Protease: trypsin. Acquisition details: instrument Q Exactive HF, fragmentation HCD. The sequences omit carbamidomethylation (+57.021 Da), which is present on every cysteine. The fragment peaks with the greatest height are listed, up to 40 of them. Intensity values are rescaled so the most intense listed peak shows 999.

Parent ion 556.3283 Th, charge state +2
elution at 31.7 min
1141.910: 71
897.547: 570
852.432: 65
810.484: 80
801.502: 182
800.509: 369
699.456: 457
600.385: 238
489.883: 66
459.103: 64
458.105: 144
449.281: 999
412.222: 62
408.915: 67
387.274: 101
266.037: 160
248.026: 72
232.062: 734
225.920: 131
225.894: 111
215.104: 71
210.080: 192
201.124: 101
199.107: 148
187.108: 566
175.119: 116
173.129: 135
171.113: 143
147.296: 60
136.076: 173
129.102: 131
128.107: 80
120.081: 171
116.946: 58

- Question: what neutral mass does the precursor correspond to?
  Neutral mass: 1110.642 Da; formula: (m/z − 1.00728) × 2.

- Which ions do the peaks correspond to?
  [(175.119, "y1 +R"), (387.274, "y3 +VL"), (600.385, "y5 +NV"), (699.456, "y6 +V"), (800.509, "y7 +T"), (897.547, "y8 +P"), (449.281, "y8(2+)"), (215.104, "b2 +DV"), (187.108, "a2"), (171.113, "int. PT-28"), (173.129, "int. TV-28"), (199.107, "int. PT"), (201.124, "int. TV"), (412.222, "int. PTVN")]

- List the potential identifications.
  #1 DVPTVNVVLR, very high, 99%

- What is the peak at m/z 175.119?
  m/z: 175.119 | Ion: y1 | Description: the last residue (R), charge 1+

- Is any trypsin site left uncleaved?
  None present.